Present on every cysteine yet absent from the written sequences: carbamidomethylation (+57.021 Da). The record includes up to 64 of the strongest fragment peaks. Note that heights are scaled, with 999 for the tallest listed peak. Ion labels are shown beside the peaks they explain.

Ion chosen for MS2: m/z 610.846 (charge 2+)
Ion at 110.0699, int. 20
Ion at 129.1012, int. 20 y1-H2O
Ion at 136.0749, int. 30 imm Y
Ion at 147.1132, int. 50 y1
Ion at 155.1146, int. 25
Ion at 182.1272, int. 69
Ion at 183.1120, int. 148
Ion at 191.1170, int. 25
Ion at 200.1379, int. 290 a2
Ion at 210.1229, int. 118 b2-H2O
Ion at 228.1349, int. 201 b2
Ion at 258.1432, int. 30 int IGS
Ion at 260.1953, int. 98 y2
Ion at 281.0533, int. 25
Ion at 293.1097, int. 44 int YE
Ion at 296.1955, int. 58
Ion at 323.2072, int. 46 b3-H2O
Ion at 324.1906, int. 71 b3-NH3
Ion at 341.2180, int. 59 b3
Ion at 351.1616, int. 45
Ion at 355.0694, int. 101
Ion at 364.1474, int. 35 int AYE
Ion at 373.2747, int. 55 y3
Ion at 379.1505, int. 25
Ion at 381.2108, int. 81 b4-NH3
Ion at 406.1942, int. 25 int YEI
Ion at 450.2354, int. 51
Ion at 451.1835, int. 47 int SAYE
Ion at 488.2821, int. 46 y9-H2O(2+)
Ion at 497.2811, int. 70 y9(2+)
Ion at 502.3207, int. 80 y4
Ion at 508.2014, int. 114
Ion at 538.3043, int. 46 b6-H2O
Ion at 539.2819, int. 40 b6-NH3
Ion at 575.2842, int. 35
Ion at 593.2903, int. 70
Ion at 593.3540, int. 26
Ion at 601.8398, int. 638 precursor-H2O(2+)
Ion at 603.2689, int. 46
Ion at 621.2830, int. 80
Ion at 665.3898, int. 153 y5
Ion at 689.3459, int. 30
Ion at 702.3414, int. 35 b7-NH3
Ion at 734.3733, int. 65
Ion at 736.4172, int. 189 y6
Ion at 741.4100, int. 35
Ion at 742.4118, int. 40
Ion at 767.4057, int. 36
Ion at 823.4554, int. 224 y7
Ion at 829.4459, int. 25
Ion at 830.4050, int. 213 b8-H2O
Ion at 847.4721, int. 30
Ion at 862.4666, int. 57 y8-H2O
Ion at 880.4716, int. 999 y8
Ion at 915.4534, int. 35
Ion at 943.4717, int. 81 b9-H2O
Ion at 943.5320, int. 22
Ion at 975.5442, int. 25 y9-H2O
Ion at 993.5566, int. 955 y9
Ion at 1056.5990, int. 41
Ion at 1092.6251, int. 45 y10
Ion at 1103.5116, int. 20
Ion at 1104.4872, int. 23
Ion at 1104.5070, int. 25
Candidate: QVIGSAYEIIK
Match confidence: confident, 99%
Elemental formula: C56H93N13O17
Calculated mass: 1219.6812 Da
Bonds covered: 10 of 10
Protein match: L-lactate dehydrogenase C chain (LDHC, Q9TSX5)
Taxon: Sus scrofa

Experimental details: The sample was prepared from Sus scrofa domesticus. The study compares the proteome of fresh and frozen-thawed boar spermatozoa taken from the cauda epididymis and from the ejaculate of the same boars, which differ in how well they survive freezing. Four sperm sources (fresh and frozen-thawed, epididymal and ejaculated) were quantified by SWATH with three technical replicates each. Sample details: material: spermatozoa. The protease used was trypsin. The data come from TripleTOF 5600.